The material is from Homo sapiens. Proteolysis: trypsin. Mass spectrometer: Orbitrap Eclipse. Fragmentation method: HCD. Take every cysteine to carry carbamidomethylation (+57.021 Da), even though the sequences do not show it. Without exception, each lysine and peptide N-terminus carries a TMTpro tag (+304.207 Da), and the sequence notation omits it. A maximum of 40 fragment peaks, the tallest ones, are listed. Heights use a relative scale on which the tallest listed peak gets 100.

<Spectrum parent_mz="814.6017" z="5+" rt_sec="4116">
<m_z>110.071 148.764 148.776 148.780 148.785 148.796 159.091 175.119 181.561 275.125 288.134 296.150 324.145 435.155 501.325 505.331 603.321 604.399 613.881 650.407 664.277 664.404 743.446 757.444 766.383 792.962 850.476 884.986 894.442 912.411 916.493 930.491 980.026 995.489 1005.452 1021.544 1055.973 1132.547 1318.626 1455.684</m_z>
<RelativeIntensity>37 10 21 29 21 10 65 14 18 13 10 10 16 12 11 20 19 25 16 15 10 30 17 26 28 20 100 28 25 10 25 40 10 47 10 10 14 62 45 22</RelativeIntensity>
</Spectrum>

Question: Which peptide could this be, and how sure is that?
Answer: SLVLQRPQTWADCVTWACHHWHTQYSNNIR
Confidence in the match: 0.99
Alternatives: nothing close

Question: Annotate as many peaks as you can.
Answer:
* 850.476 = b12(2+)
* 159.091 = imm W
* 1132.547 = y9
* 995.489 = y8
* 1318.626 = y10
* 930.491 = b13(2+)
* 110.071 = imm H
* 664.404 = b9(2+)
* 766.383 = y6
* 757.444 = b10(2+)
* 894.442 = y7
* 604.399 = b3
* 1455.684 = y11
* 792.962 = b11(2+)
* 505.331 = b2
* 603.321 = y5
* 613.881 = b8(2+)
* 324.145 = internal HW
* 175.119 = y1
* 1055.973 = y16(2+)
* 275.125 = internal HH
* 435.155 = internal CHH
* 501.325 = b6(2+)
* 1005.452 = y15(2+)
* 1021.544 = b15-H2O(2+)
* 288.134 = internal TW
* 912.411 = y14(2+)
* 296.150 = internal HW-CO
* 980.026 = b14(2+)

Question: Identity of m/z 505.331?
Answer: For m/z 505.331, the assignment is b2: the first 2 residues (SL), charge 1+.